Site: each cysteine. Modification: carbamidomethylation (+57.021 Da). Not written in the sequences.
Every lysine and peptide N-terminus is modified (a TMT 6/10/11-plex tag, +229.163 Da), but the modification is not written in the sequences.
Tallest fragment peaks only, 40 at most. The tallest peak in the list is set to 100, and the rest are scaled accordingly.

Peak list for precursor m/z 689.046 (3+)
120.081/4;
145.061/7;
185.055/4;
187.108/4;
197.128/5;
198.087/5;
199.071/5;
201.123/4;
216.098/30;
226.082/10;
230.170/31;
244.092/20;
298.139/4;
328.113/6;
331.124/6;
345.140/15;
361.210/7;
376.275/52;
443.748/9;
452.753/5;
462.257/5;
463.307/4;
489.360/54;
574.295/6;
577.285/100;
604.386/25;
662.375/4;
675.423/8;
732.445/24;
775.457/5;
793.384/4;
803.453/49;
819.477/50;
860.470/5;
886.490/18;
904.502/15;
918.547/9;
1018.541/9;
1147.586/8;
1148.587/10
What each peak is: 376.275 -> y1 | 489.360 -> y2 | 604.386 -> y3 | 675.423 -> y4 | 732.445 -> y5 | 819.477 -> y6 | 918.547 -> y7 | 361.210 -> b1 | 462.257 -> b2 | 577.285 -> b3 | 803.453 -> b5 | 904.502 -> b6 | 1018.541 -> b7 | 1147.586 -> b8 | 886.490 -> b6-H2O | 775.457 -> a5 | 145.061 -> int SG | 187.108 -> int VS | 198.087 -> int TN-H2O | 216.098 -> int TN | 226.082 -> int NE-H2O | 244.092 -> int NE | 331.124 -> int SGAD | 345.140 -> int TNE | 230.170 -> tag ion | 1148.587 -> b8 M+1
Shortlist: {"MTDIITNEVSGADLK": 0.99}
PTMs: only the fixed ones | Formula: C83[13C]8H155N19[15N]2O30S | Bonds covered: 13 of 14 | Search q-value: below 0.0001 | Protein match: Small ribosomal subunit protein eS1 (RpS3A, P55830) | Residues: 171-185 | Order taken from the database: none

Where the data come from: The biological material was derived from Drosophila melanogaster. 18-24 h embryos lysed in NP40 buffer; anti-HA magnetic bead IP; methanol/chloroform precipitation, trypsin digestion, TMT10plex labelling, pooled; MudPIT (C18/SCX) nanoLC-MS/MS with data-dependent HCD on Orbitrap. Sample conditions: material: embryos; time: 18-24 h after egg laying; extract: anti-HA immunoprecipitation; mixed conditions: BRWD3-HA IP and Oregon-R control IP, 3 replicates each. Proteins were subjected to digestion with trypsin. MS/MS on Orbitrap Fusion, fragmentation by HCD.